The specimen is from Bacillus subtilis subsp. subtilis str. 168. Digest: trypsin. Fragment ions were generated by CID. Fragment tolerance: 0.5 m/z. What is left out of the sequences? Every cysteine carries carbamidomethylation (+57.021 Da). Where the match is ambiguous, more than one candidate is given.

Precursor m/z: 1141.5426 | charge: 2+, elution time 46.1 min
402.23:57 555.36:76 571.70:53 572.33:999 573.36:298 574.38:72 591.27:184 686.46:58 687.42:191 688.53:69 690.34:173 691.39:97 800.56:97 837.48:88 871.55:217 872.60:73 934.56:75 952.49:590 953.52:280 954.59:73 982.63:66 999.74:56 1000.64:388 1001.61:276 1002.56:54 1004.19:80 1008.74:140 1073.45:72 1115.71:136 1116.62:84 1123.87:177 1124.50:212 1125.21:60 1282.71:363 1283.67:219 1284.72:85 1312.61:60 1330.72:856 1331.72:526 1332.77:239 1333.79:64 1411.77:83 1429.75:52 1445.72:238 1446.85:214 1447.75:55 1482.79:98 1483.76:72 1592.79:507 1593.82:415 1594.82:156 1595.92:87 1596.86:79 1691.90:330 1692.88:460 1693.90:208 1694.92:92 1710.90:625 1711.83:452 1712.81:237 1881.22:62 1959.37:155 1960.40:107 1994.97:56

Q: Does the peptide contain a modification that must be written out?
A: No, nothing to report.

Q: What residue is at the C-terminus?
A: Arginine, written R.

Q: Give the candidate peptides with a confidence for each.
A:
1. HEGPAVVFDSQDEALDGIINR - 99%

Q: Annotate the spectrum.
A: 402.23 is y3 | 572.33 is y5 | 687.42 is y6 | 800.56 is y7 | 871.55 is y8 | 1000.64 is y9 | 1115.71 is y10 | 1330.72 is y12 | 1445.72 is y13 | 1592.79 is y14 | 1691.90 is y15 | 1008.74 is y19²⁺ | 591.27 is b6 | 690.34 is b7 | 837.48 is b8 | 952.49 is b9 | 1282.71 is b12 | 1411.77 is b13 | 1482.79 is b14 | 1710.90 is b16 | 555.36 is y5-NH3 | 982.63 is y9-H2O | 1312.61 is y12-H2O | 999.74 is y19-H2O²⁺ | 934.56 is b9-H2O | 1692.88 is b16-H2O | 688.53 is y6 isotope | 691.39 is b7 isotope | 872.60 is y8 isotope | 953.52 is b9 isotope | 1001.61 is y9 isotope | 1116.62 is y10 isotope | 1283.67 is b12 isotope | 1331.72 is y12 isotope | 1446.85 is y13 isotope | 1483.76 is b14 isotope | 1593.82 is y14 isotope | 1693.90 is b16-H2O isotope | 1711.83 is b16 isotope

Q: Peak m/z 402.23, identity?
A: m/z 402.23 corresponds to y3, i.e. the last 3 residues (INR), charge 1+.

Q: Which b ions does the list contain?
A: b6, b7, b8, b9, b12, b13, b14 and b16.

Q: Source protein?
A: Dihydroxy-acid dehydratase (ilvD, P51785), residues 404 to 424.

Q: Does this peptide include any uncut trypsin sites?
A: Missed cleavages: none.